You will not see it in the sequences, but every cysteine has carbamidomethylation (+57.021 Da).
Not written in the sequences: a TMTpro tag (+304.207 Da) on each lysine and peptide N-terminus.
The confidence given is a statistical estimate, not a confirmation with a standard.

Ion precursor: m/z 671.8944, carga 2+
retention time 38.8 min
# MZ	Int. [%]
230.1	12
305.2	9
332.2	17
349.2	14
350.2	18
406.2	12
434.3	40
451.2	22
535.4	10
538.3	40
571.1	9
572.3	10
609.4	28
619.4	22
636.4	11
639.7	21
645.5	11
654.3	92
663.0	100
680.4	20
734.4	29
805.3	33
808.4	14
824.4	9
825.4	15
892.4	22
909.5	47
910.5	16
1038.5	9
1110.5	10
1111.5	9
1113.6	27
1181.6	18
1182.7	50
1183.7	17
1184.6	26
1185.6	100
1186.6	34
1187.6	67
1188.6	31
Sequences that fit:
#1 ETQAASK, probability 99%
Modified residues: only the fixed ones; Molecular formula: C45[13C]14H101N11[15N]4O19; Calculated mass: 1341.7749 Da; Precursor mass error: -0.5 ppm; Share of listed intensity explained: 40%; Bond coverage: 6 of 6; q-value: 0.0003; Observed mass: 1341.774 Da
Marked peaks: a1 at 406.2; b1 at 434.3; y1 at 451.2; b2 at 535.4; y2 at 538.3; y3 at 609.4; b3-H2O at 645.5; precursor-H2O^2 at 663.0; y4 at 680.4; b4 at 734.4; b5 at 805.3; y5 at 808.4; b6 at 892.4; y6 at 909.5; y6+i at 910.5

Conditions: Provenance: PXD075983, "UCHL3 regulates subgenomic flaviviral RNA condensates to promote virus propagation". The sample under study is from Homo sapiens. Sample conditions: strain: HEK293; material: streptavidin pulldown of cell lysate; extract: biotinylated proteins (BASU proximity labelling, streptavidin enrichment); mixed conditions: ZIKV sfRNA-BoxB or control RNA motif, Zika virus or mock infection. Digest: trypsin. The mass spectrometer used was Q Exactive HF, with CID as the fragmentation method. Fragment tolerance: 0.5 m/z.